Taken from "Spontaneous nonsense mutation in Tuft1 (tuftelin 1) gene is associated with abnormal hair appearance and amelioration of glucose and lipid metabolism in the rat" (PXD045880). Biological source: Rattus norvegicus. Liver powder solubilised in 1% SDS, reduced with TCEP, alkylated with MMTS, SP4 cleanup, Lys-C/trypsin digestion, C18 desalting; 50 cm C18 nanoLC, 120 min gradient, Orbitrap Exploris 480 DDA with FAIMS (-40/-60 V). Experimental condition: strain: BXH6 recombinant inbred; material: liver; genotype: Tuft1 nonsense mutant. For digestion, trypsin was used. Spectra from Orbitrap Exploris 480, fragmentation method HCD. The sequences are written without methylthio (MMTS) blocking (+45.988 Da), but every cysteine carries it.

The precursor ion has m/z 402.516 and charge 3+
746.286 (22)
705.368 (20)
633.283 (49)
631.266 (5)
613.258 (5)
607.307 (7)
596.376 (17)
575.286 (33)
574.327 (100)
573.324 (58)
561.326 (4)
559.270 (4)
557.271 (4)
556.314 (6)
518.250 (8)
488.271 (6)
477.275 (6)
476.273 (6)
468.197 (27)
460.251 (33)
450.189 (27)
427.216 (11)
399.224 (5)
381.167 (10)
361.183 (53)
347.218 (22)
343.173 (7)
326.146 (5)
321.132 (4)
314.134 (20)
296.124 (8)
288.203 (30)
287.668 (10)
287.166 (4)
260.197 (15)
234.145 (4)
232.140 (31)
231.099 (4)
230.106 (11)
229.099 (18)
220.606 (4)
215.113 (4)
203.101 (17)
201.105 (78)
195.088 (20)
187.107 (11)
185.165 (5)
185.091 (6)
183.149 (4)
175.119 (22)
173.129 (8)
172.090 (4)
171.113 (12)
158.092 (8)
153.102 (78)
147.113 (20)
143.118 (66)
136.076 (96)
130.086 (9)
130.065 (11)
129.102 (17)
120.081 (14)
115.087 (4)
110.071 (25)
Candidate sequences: {"HGWSYDVEGR": 0.99}
Mods: none
Elemental formula: C53H72N16O17
Calculated mass: 1204.5261 Da
Cleavages seen: 8 of 9
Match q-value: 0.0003
Protein: NADH dehydrogenase [ubiquinone] iron-sulfur protein 4, mitochondrial (Ndufs4, Q5XIF3)
Position in protein: 141-150
Species: Rattus norvegicus
Precursor neutral mass: 1204.526 Da
Order not fixed by the main ion series: H1-G2
What each peak is:
110.071: H immonium
136.076: Y immonium
158.092: y(1)-17
172.090: y(3)-18(2+)
175.119: y(1)
195.088: b(2)
215.113: y(2)-17
232.140: y(2)
343.173: y(3)-18
361.183: y(3)
381.167: b(3)
450.189: b(4)-18
460.251: y(4)
468.197: b(4)
557.271: y(5)-18
631.266: b(5)
746.286: b(6)